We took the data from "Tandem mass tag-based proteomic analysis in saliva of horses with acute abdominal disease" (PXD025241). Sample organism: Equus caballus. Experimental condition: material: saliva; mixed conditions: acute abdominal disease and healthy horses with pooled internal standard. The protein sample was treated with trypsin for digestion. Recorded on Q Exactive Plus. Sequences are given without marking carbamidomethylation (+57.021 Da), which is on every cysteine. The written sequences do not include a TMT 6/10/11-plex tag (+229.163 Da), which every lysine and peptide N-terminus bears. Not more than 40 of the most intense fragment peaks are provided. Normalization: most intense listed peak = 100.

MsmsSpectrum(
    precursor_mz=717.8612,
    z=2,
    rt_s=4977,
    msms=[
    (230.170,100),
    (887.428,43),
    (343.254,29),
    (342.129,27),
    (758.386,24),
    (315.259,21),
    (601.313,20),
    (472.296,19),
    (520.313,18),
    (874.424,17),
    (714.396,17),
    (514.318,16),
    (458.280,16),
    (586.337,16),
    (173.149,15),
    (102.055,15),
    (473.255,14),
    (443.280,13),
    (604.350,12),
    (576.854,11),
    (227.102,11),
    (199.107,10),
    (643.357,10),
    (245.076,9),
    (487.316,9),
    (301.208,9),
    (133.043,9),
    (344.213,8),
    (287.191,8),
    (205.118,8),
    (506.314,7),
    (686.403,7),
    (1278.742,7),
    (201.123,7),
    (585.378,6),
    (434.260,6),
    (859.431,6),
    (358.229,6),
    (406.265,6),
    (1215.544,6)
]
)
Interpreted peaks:
- y2 +SV, 205.118
- b1 +A, 301.208
- b3 +AA, 443.280
- b4 +A, 514.318
- b5 +E, 643.357
- b6 +D, 758.386
- b7 +E, 887.428
- a7, 859.431
- imm(E), 102.055
- whole tag, 230.170
Candidate: AAAAEDEIETSV, 0.99
Modified residues: only the fixed ones; Chemical formula: C57[13C]4H100N13[15N]O25; Precursor mass error: -0.7 ppm; Explained intensity: 39%; Backbone bonds with an ion: 7 of 11; Protein match: Polymeric immunoglobulin receptor (PIGR, A0A9L0T780); Position in protein: 679-690; Observed mass: 1433.708 Da; Termini: one end was not made by the enzyme